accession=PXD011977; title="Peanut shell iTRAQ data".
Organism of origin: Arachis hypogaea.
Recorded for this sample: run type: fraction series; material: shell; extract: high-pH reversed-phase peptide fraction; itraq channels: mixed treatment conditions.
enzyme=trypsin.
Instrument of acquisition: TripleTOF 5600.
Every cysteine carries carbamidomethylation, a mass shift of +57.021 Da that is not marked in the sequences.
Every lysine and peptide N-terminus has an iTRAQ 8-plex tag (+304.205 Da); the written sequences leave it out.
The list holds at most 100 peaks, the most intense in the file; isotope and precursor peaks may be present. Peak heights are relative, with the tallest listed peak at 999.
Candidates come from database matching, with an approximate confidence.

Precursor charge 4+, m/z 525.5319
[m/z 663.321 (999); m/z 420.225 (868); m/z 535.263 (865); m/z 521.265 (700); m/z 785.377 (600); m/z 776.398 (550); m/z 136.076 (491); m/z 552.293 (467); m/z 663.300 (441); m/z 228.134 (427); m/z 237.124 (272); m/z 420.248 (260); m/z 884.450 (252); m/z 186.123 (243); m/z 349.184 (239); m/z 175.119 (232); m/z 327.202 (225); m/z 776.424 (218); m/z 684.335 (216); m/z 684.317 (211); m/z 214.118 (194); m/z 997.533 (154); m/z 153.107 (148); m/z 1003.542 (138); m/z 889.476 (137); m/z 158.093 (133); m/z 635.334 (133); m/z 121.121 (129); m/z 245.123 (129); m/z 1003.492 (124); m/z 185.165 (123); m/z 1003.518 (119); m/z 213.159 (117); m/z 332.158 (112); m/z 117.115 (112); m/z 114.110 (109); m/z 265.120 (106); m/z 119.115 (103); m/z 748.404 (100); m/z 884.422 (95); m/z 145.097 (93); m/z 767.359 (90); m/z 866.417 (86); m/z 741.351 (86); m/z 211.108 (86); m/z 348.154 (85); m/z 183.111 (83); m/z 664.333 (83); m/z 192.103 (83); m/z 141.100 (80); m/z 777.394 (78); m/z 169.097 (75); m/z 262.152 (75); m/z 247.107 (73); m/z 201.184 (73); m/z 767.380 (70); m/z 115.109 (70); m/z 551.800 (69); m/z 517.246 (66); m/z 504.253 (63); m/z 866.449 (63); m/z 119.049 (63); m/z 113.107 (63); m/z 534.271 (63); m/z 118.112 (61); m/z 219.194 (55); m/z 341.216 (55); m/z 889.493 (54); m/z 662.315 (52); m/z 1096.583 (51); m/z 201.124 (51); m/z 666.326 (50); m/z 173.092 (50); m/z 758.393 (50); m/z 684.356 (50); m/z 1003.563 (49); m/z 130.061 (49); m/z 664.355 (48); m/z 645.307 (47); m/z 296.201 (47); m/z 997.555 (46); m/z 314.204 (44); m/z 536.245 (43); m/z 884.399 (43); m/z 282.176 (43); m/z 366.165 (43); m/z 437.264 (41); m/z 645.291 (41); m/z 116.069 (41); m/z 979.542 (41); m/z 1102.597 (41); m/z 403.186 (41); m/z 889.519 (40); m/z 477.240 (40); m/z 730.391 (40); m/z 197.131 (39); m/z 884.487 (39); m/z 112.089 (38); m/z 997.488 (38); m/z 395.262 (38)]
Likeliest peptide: DDQILNVLVTYTASSR
How sure: 99%
Also possible: -
Modifications: only the fixed ones; Molecular formula: C84[13C]7H151N24[15N]O31; Calculated monoisotopic mass: 2098.1213 Da; Precursor mass error: -10.9 ppm; Intensity explained: 75%; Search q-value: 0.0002
Annotation: y1 = 175.119 | y2 = 262.152 | y3 = 349.184 | y4 = 420.225 | y5 = 521.265 | y6 = 684.335 | y7 = 785.377 | y8 = 884.450 | y9 = 997.533 | y10 = 1096.583 | b1 = 420.248 | b2 = 535.263 | b3 = 663.321 | b4 = 776.398 | b5 = 889.493 | b6 = 1003.542 | b7 = 1102.597 | y1-NH3 = 158.093 | y2-NH3 = 245.123 | y3-NH3 = 332.158 | y4-NH3 = 403.186 | y5-NH3 = 504.253 | y6-H2O = 666.326 | y7-H2O = 767.359 | y8-H2O = 866.449 | y9-H2O = 979.542 | b2-H2O = 517.246 | b3-H2O = 645.307 | b4-H2O = 758.393 | a3 = 635.334 | a4 = 748.404 | int. TA-CO = 145.097 | int. TA = 173.092 | int. VT-H2O = 183.111 | int. VL-CO = 185.165 | int. NV-CO = 186.123 | int. VT = 201.124 | int. VL = 213.159 | int. NV = 214.118 | int. LN = 228.134 | int. TY-CO = 237.124 | int. TY-H2O = 247.107 | int. TY = 265.120 | int. LVT-H2O = 296.201 | int. LVT = 314.204 | int. LNV = 327.202 | int. ILN = 341.216 | int. TYT-H2O = 348.154 | int. TYT = 366.165 | R-NH3 immonium = 112.089 | Y immonium = 136.076 | reporter ion = 113.107 | reporter ion = 114.110 | reporter ion = 115.109 | reporter ion = 117.115 | reporter ion = 118.112 | reporter ion = 119.115 | reporter ion = 121.121 | b3+i = 664.333 | b4+i = 777.394